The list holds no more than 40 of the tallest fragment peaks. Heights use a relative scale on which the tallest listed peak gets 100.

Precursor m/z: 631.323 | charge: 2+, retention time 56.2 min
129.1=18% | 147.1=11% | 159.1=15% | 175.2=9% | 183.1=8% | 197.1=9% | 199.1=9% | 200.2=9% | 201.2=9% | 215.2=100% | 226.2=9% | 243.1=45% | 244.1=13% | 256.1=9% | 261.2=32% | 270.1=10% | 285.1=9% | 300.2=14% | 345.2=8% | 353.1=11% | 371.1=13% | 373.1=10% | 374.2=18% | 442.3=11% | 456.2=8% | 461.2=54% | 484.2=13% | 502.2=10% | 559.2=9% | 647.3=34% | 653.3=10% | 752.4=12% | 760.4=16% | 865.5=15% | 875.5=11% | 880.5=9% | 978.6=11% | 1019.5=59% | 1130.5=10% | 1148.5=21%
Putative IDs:
* LEGSDLWSLNK, probability 0.99
PTMs: none; Elemental formula: C56H88N14O19; Theoretical neutral mass: 1260.6350 Da; Protein match: Multidrug resistance-associated protein 1 (ABCC1, P33527); Location: 236-246; Species: Homo sapiens; Neutral mass: 1260.631 Da; Residues whose order the peaks leave open: none
Peak annotations: 147.1 -> y1, 261.2 -> y2, 374.2 -> y3, 461.2 -> y4, 647.3 -> y5, 760.4 -> y6, 875.5 -> y7, 1019.5 -> y9, 1148.5 -> y10, 243.1 -> b2, 300.2 -> b3, 502.2 -> b5, 129.1 -> y1-H2O, 1130.5 -> y10-H2O, 484.2 -> b5-H2O, 215.2 -> a2, 159.1 -> W immonium

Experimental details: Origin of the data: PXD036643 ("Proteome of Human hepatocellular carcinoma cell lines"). Sample species: Homo sapiens. Sample details: run type: fraction series; strain: HCCLM3; material: cultured cells; health: hepatocellular carcinoma; medium: DMEM with 10% fetal bovine serum; extract: whole-cell lysate tryptic peptides, high-pH reversed-phase fractionated; fraction: 4. Protease: trypsin. Acquired on Q Exactive HF with HCD. Low-resolution MS/MS; allow 0.5 m/z on fragment masses.